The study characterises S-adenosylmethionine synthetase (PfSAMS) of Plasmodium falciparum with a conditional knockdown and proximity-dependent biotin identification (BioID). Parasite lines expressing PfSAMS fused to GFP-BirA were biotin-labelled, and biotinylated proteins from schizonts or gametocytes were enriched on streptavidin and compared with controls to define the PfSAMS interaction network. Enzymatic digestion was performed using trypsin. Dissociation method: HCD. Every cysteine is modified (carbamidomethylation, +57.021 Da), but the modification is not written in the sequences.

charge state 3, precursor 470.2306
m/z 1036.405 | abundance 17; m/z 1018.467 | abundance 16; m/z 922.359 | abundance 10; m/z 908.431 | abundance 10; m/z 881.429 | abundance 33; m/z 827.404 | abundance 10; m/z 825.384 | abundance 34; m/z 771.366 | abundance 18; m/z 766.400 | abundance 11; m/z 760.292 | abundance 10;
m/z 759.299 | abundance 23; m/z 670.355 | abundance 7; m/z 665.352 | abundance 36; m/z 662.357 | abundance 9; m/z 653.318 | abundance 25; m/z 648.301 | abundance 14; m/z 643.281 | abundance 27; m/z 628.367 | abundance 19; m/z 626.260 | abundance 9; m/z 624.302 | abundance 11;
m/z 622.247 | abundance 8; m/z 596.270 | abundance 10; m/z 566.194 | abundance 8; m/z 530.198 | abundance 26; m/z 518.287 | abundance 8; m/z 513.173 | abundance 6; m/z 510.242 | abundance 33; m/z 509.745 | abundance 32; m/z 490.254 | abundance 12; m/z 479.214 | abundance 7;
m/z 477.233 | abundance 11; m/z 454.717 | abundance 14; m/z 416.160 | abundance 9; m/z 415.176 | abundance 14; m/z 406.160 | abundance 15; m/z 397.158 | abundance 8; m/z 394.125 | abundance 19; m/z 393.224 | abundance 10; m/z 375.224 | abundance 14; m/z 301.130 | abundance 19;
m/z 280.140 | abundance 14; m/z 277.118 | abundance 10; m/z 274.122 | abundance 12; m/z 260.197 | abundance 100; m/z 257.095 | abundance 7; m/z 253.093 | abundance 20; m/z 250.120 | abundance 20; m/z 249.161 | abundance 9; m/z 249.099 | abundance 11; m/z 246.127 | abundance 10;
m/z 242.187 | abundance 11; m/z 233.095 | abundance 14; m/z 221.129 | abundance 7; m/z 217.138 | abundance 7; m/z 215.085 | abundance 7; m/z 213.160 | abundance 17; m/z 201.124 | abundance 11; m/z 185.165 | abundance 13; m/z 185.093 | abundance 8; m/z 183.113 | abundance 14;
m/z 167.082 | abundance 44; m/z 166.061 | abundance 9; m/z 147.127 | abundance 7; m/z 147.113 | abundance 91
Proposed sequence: INYHDIYDDIK 0.99
Modifications: none
Chemical formula: C64H93N15O21
Theoretical neutral mass: 1407.6670 Da
Intensity explained: 45%
Bonds covered: 9 of 10
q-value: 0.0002
Observed mass: 1407.670 Da
Explained peaks:
y1+ 147.113
y2+ 260.197
y3+ 375.224
y4+ 490.254
y5+ 653.318
y6+ 766.400
y7+ 881.429
y8+ 1018.467
y8++ 509.745
y10++ 648.301
b5+ 643.281
y2-H2O+ 242.187
b4-H2O+ 510.242
b5-NH3+ 626.260
internal YDD 394.125
internal NYH 415.176
internal YHD 416.160
internal NYHD 530.198
Likely also present: EMLQHFFSNEK (3+), giving y4+ 477.233, y5+ 624.302, y6+ 771.366, y7+ 908.431